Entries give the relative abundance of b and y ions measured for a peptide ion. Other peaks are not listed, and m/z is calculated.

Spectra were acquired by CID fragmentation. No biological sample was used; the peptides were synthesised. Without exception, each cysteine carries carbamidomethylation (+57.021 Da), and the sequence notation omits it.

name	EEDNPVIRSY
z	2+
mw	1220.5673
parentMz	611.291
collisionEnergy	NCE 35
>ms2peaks
{182.081, 5%} <y1>, {259.092, 2%} <b2>, {269.113, 16%} <y2>, {319.187, 1%} <y5 2+>, {367.713, 3%} <y6 2+>
{374.119, 1%} <b3>, {424.735, 4%} <y7 2+>, {425.214, 100%} <y3>, {477.238, 2%} <b8 2+>, {482.248, 1%} <y8 2+>
{488.162, 6%} <b4>, {520.754, 15%} <b9 2+>, {538.298, 32%} <y4>, {546.770, 1%} <y9 2+>, {585.215, 2%} <b5>
{637.367, 4%} <y5>, {684.284, 4%} <b6>, {734.420, 52%} <y6>, {797.368, 15%} <b7>, {848.462, 5%} <y7>
{953.469, 8%} <b8>, {963.489, 6%} <y8>, {1040.501, 6%} <b9>, {1092.532, 1%} <y9>

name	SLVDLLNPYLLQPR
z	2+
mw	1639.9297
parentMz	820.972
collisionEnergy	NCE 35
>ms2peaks
{272.172, 25%} <y2>, {300.192, 2%} <b3>, {400.230, 58%} <y3>, {415.219, 2%} <b4>, {500.782, 4%} <y8 2+>
{513.314, 21%} <y4>, {528.303, 16%} <b5>, {557.324, 4%} <y9 2+>, {626.398, 19%} <y5>, {641.387, 31%} <b6>
{671.380, 37%} <y11 2+>, {720.914, 11%} <y12 2+>, {755.430, 62%} <b7>, {777.456, 29%} <y13 2+>, {789.462, 59%} <y6>
{852.483, 6%} <b8>, {886.515, 100%} <y7>, {1000.557, 68%} <y8>, {1015.546, 6%} <b9>, {1113.641, 17%} <y9>
{1128.630, 14%} <b10>, {1226.726, 7%} <y10>, {1241.714, 33%} <b11>, {1341.753, 5%} <y11>, {1369.773, 43%} <b12>
{1440.821, 1%} <y12>, {1466.825, 9%} <b13>

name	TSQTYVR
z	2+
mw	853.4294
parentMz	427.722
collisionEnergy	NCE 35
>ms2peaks
{175.119, 27%} <y1>, {189.087, 34%} <b2>, {274.187, 15%} <y2>, {317.146, 8%} <b3>, {333.682, 79%} <y5 2+>
{377.198, 16%} <y6 2+>, {437.251, 32%} <y3>, {538.298, 71%} <y4>, {581.257, 7%} <b5>, {666.357, 100%} <y5>
{680.325, 6%} <b6>, {753.389, 6%} <y6>

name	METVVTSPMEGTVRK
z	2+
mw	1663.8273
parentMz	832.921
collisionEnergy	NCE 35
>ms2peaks
{261.090, 4%} <b2>, {303.214, 5%} <y2>, {362.138, 7%} <b3>, {402.282, 2%} <y3>, {410.721, 1%} <y7 2+>
{459.247, 3%} <y8 2+>, {461.206, 6%} <b4>, {503.330, 3%} <y4>, {553.287, 5%} <y10 2+>, {560.275, 19%} <b5>
{560.352, 19%} <y5>, {602.821, 11%} <y11 2+>, {652.356, 7%} <y12 2+>, {661.323, 5%} <b6>, {689.394, 7%} <y6>
{702.879, 38%} <y13 2+>, {748.355, 7%} <b7>, {767.401, 7%} <y14 2+>, {820.435, 2%} <y7>, {845.407, 1%} <b8>
{917.487, 68%} <y8>, {976.448, 3%} <b9>, {1004.519, 56%} <y9>, {1105.490, 100%} <b10>, {1105.567, 100%} <y10>
{1162.512, 1%} <b11>, {1204.635, 43%} <y11>, {1263.560, 1%} <b12>, {1303.704, 5%} <y12>, {1362.628, 4%} <b13>
{1404.752, 3%} <y13>, {1518.729, 3%} <b14>, {1533.794, 1%} <y14>

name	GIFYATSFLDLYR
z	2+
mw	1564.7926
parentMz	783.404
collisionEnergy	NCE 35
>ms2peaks
{318.181, 11%} <b3>, {338.182, 29%} <y2>, {413.727, 1%} <y6 2+>, {451.266, 21%} <y3>, {481.245, 9%} <b4>
{543.285, 1%} <y9 2+>, {552.282, 31%} <b5>, {566.293, 95%} <y4>, {624.817, 13%} <y10 2+>, {653.329, 31%} <b6>
{679.377, 68%} <y5>, {698.351, 49%} <y11 2+>, {740.361, 19%} <b7>, {754.893, 5%} <y12 2+>, {826.446, 66%} <y6>
{887.430, 20%} <b8>, {913.478, 75%} <y7>, {1000.514, 42%} <b9>, {1014.525, 100%} <y8>, {1085.563, 55%} <y9>
{1115.541, 15%} <b10>, {1228.625, 26%} <b11>, {1248.626, 27%} <y10>, {1391.688, 20%} <b12>, {1395.694, 4%} <y11>
{1508.778, 1%} <y12>

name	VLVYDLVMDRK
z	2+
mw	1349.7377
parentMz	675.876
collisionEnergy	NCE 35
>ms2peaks
{213.160, 21%} <b2>, {303.214, 43%} <y2>, {312.228, 20%} <b3>, {381.221, 3%} <y6 2+>, {418.241, 16%} <y3>
{438.734, 4%} <y7 2+>, {475.292, 3%} <b4>, {520.266, 41%} <y8 2+>, {549.281, 48%} <y4>, {569.800, 100%} <y9 2+>
{590.318, 27%} <b5>, {602.823, 5%} <b10 2+>, {626.342, 32%} <y10 2+>, {648.350, 57%} <y5>, {703.403, 18%} <b6>
{761.434, 65%} <y6>, {802.471, 19%} <b7>, {876.461, 59%} <y7>, {933.511, 6%} <b8>, {1039.524, 83%} <y8>
{1048.538, 19%} <b9>, {1138.593, 38%} <y9>, {1204.639, 17%} <b10>, {1251.677, 1%} <y10>